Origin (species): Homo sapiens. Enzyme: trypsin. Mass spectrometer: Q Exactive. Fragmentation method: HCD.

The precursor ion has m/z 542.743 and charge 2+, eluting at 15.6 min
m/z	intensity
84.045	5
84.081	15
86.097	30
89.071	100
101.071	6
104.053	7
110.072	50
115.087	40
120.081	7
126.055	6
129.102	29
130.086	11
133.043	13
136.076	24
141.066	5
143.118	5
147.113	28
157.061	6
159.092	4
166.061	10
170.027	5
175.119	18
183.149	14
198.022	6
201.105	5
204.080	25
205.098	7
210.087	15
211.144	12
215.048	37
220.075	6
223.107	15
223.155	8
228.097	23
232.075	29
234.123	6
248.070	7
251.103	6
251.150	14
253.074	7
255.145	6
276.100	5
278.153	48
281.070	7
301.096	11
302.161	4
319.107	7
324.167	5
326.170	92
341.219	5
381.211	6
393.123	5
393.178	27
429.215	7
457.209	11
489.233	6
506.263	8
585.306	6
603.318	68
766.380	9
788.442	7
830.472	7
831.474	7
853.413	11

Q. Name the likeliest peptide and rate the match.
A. AC[+57.0215]SYPLDMK, probability 99%

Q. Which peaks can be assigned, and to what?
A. 147.11 [y1 +K], 278.15 [y2 +M], 393.18 [y3 +D], 506.26 [y4 +L], 603.32 [y5 +P], 302.16 [y5++], 766.38 [y6 +Y], 853.41 [y7 +S], 232.08 [b2 +AC[+57.0215]], 319.11 [b3 +S], 129.10 [y1-H2O], 130.09 [y1-NH3], 489.23 [y4-NH3], 585.31 [y5-H2O], 301.10 [b3-H2O], 204.08 [a2], 326.17 [internal PLD], 457.21 [internal PLDM], 84.08 [imm(K-NH3)], 86.10 [imm(L/I)], 104.05 [imm(M)], 133.04 [imm(C(cam))], 136.08 [imm(Y)]

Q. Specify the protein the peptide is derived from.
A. Uromodulin (UMOD, P07911), residues 424 to 432.